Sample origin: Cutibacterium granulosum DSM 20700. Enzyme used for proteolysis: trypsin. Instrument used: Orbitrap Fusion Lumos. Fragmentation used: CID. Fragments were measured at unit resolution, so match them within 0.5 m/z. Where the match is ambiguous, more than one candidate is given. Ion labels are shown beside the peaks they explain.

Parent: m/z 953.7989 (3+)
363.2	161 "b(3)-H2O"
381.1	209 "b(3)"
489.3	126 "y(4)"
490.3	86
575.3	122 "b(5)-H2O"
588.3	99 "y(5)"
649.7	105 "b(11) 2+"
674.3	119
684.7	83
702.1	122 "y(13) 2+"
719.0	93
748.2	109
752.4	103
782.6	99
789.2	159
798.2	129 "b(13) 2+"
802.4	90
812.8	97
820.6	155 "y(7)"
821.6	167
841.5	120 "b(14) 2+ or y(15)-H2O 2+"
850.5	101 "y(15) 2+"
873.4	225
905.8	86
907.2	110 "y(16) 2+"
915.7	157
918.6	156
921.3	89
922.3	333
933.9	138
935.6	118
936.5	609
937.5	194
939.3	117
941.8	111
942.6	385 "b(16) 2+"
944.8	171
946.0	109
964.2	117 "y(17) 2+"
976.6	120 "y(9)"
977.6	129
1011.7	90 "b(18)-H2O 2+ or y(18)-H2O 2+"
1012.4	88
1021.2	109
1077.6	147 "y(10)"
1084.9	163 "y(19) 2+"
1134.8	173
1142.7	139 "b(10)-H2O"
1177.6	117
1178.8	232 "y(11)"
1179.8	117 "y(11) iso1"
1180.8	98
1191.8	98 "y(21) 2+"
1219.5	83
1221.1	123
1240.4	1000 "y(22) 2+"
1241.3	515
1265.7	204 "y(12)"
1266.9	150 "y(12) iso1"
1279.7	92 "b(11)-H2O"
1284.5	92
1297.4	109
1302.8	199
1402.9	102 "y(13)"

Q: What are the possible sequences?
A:
- ENHPDVQINLHC[Carbamidomethyl]HSTTGVTMVTLQK (firm)